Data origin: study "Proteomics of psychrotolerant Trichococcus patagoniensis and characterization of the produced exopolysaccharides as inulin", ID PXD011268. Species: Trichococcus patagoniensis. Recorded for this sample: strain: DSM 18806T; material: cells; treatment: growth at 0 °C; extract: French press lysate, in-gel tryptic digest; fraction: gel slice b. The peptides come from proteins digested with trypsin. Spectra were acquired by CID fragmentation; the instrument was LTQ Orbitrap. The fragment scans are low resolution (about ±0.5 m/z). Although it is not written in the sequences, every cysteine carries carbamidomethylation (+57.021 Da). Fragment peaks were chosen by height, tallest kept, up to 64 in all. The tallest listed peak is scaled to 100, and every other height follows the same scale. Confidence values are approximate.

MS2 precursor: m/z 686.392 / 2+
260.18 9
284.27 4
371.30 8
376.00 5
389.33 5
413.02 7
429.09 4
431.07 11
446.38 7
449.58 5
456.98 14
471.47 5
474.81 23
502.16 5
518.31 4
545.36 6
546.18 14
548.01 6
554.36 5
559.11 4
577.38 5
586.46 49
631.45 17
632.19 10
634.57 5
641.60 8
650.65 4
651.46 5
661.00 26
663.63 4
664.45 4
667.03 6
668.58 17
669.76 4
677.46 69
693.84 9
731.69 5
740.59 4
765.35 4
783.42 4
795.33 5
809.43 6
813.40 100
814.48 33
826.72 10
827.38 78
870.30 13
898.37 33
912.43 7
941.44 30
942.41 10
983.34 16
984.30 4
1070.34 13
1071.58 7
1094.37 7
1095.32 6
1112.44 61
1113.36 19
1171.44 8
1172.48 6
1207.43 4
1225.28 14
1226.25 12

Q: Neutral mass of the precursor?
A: 1370.769 Da, calculated as (m/z − 1.00728) × 2.

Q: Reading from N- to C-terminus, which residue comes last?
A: K, that is, lysine.

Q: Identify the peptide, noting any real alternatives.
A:
  AETEKPTLIEIK [very high]

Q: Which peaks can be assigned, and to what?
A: 260.18 y2; 502.16 y4; 813.40 y7; 941.44 y8; 1171.44 y10; 586.46 y10²⁺; 431.07 b4; 559.11 b5; 870.30 b8; 983.34 b9; 1112.44 b10; 795.33 y7-H2O; 413.02 b4-H2O; 1094.37 b10-H2O; 1207.43 b11-H2O; 677.46 precursor-H2O²⁺; 814.48 y7 iso1; 942.41 y8 iso1; 984.30 b9 iso1; 1113.36 b10 iso1; 1172.48 y10 iso1

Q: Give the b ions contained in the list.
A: b4, b5, b8, b9 and b10.

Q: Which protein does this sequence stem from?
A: Transketolase (C8U37_11523, A0A2T5IGH8), residues 238 to 249 (shared; other genes: 1).

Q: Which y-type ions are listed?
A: y2, y4, y7, y8 and y10.

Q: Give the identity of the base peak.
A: The m/z 813.40 peak is y7, meaning the last 7 residues (PTLIEIK), charge 1+.